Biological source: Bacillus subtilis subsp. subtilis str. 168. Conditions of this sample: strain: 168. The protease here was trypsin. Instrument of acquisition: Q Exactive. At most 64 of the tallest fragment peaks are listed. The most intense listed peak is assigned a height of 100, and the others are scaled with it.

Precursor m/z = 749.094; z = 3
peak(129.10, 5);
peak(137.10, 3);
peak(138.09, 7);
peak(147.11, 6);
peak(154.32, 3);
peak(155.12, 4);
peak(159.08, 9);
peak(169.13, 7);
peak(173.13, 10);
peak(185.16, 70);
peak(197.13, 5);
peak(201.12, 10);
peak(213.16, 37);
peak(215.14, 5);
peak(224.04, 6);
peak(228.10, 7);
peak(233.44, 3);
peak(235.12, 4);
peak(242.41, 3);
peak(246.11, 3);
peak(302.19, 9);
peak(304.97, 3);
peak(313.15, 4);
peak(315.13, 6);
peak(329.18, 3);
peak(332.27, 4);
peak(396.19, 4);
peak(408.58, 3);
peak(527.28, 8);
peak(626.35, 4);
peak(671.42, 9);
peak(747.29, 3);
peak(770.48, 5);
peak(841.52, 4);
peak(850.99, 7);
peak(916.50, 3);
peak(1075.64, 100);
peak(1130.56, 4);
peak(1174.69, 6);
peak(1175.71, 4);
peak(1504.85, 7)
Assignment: IVTGSSPVTTQVPHAVGIALAGR[+14.0157]
Confidence: 0.35
Neutral mass: 2244.260 Da
Peak identities: 159.08 [int(TG)], 169.13 [int(PV-CO)], 173.13 [int(VT-CO)], 185.16 [a2], 197.13 [int(PV)], 201.12 [int(VT)], 213.16 [b2], 228.10 [int(TGS-H2O)], 235.12 [int(PH)], 246.11 [int(TGS)], 329.18 [int(TQV)], 527.28 [b6-H2O], 626.35 [int(PVTTQV)], 671.42 [y7], 770.48 [y8], 841.52 [y9], 850.99 [y17++], 1075.64 [y11], 1174.69 [y12], 1504.85 [y15]